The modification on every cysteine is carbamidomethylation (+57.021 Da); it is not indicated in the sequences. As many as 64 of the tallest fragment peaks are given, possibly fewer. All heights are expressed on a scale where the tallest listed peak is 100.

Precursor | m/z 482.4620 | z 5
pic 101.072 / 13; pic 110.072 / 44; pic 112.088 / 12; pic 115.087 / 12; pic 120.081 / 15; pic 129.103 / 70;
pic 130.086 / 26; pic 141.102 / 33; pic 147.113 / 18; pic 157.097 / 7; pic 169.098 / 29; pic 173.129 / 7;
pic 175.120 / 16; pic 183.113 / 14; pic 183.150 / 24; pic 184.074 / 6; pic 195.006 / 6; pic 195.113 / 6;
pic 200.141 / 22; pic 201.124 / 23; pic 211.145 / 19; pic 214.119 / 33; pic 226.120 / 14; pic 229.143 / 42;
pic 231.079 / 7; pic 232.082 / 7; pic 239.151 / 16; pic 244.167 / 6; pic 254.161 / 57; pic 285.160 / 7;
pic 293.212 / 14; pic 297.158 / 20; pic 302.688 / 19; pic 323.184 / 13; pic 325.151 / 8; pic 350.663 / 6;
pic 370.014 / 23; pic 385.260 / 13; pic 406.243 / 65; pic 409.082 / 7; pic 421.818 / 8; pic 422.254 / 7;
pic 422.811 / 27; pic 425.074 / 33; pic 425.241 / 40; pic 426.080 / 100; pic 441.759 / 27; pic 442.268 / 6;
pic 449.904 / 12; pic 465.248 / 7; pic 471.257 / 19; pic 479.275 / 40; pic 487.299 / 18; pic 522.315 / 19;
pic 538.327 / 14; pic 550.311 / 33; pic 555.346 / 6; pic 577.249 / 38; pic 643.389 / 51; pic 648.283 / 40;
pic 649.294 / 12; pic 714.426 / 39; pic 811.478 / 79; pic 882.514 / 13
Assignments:
m/z 147.113: y1 +K
m/z 244.167: y2 +P
m/z 487.299: y4 +SR
m/z 643.389: y6 +GV
m/z 714.426: y7 +A
m/z 811.478: y8 +P
m/z 406.243: y8 2+
m/z 882.514: y9 +A
m/z 441.759: y9 2+
m/z 254.161: b2 +RP
m/z 577.249: b5 +S[Phospho]VG
m/z 648.283: b6 +A
m/z 129.103: y1-H2O
m/z 130.086: y1-NH3
m/z 323.184: b3-H3PO4
m/z 422.254: b4-H3PO4
m/z 479.275: b5-H3PO4
m/z 550.311: b6-H3PO4
m/z 214.119: int. GGV
m/z 226.120: int. GAP
m/z 285.160: int. GGVA
m/z 297.158: int. APAG
m/z 425.241: int. PLVD
m/z 538.327: int. PLVDI
m/z 101.072: immonium Q
m/z 112.088: immonium R-NH3
m/z 649.294: b6 isotope
Sequence: RPS[Phospho]VGAPLVDIQGGVAPAGVSRPK (almost certain, 99%)
Chemical formula: C102H175N32O33P
Theoretical neutral mass: 2407.2737 Da
Error: -0.0 ppm
Cleavages seen: 10 of 23
Precursor neutral mass: 2407.274 Da

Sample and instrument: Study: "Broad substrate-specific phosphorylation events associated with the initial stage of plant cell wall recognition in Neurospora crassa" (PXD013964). Organism of origin: Neurospora crassa. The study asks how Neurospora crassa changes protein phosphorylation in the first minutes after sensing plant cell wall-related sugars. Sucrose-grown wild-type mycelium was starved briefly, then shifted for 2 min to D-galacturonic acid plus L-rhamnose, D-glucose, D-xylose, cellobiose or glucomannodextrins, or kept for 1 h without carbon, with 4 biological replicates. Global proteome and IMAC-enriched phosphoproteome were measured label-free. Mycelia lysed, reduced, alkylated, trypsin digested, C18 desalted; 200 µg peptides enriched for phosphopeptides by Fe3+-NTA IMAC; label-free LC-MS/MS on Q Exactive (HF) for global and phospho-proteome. Sample conditions: strain: FGSC 2489; genotype: wild type; medium: Vogel's salts, pre-grown on 2% sucrose; treatment: D-galacturonic acid + L-rhamnose; dose: 1 mM each; time: 2 minute; extract: IMAC phosphopeptide enrichment.